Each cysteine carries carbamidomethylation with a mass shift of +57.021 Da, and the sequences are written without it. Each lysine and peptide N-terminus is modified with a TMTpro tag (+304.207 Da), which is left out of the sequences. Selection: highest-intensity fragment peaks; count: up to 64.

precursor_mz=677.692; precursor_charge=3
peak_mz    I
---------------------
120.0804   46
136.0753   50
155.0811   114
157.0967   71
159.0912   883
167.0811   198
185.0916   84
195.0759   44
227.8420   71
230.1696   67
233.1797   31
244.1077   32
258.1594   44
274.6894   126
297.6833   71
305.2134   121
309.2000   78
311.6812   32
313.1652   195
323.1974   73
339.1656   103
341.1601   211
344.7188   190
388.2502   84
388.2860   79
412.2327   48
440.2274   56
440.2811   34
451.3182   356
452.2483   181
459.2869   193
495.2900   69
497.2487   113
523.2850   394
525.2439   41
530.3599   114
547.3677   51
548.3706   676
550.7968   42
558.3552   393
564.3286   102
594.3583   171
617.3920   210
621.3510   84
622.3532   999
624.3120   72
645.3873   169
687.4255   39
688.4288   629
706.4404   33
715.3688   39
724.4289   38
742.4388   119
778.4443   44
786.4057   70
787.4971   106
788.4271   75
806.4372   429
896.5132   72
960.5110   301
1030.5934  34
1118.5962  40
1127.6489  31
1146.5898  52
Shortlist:
  M[Oxidation]AVPSPGWVAS[Phospho]PK (confident, 99%)
Modified residues: oxidation on M1 and phosphorylation on S11; Molecular formula: C77[13C]14H146N17[15N]4O26PS; Calculated monoisotopic mass: 2030.0557 Da; Backbone bonds with an ion: 10 of 12; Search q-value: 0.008; Protein: B-cell CLL/lymphoma 9-like protein (BCL9L, Q86UU0); Peptide ends: one end was not made by the enzyme
Interpreted peaks: y1 451.32, y2 548.37, y2(2+) 274.69, y3 715.37, y4 786.41, b1 452.25, b2 523.29, b3 622.35, b5 806.44, b7 960.51, b8 1146.59, y2-H2O 530.36, y3-H3PO4 617.39, y3-H3PO4(2+) 309.20, y4-H3PO4 688.43, y4-H3PO4(2+) 344.72, y5-H3PO4 787.50, y7-H3PO4 1030.59, y8-H3PO4 1127.65, y8-H3PO4(2+) 564.33, b2-CH4SO 459.29, b3-CH4SO 558.36, b5-CH4SO 742.44, b5-H2O 788.43, b7-CH4SO 896.51, a2 495.29, a3 594.36, a5 778.44, a8 1118.60, internal-PG 155.08, internal-PS-CO 157.10, internal-PS-H2O 167.08, internal-PS 185.09, internal-GW 244.11, internal-PSPG 339.17, internal-PGW 341.16, internal-PGWV 440.23, internal-PSPGW 525.24, internal-PSPGWV 624.31, immonium W 159.09, cleaved tag 305.21

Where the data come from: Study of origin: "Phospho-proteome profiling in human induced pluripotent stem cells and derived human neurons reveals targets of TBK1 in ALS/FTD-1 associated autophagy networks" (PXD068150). The biological material was derived from Homo sapiens. Recorded for this sample: method: TMTpro 18-plex, Orbitrap HCD MS2. The proteins were cleaved with trypsin. Acquired with HCD fragmentation.